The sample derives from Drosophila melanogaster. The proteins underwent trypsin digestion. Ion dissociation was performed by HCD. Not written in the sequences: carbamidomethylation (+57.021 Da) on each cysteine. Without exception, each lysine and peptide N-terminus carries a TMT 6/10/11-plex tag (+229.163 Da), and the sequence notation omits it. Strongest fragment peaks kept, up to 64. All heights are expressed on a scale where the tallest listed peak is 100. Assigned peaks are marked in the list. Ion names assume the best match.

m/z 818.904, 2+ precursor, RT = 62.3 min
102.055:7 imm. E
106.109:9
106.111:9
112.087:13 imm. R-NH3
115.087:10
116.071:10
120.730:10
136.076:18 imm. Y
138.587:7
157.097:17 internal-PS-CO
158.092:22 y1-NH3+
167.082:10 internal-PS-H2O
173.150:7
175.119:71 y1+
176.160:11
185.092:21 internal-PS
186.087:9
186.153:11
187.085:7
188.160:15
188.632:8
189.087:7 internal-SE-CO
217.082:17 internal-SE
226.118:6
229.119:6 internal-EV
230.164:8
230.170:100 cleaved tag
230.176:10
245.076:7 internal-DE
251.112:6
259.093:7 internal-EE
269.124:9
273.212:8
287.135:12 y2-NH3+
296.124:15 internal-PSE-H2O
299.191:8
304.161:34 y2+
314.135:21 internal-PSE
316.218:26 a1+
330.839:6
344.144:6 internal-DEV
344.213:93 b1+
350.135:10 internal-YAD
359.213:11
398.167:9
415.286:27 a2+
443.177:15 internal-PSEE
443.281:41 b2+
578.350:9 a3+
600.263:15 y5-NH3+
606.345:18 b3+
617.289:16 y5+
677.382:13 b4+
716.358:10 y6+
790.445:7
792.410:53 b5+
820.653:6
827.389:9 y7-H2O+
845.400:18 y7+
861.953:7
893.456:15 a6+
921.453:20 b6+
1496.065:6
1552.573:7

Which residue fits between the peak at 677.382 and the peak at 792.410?
That is a gap of 115.028, so it matches aspartate (D) (residue mass 115.027).

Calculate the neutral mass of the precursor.
1635.793 Da, i.e. (m/z − 1.00728) × 2.

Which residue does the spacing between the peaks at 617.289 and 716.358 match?
Spacing 99.069 -> valine (V), residue mass 99.068.

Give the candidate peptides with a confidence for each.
{"NVYADEVPSEER": "99%"}

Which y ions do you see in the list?
y1, y2, y5, y6 and y7.

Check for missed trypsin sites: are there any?
None.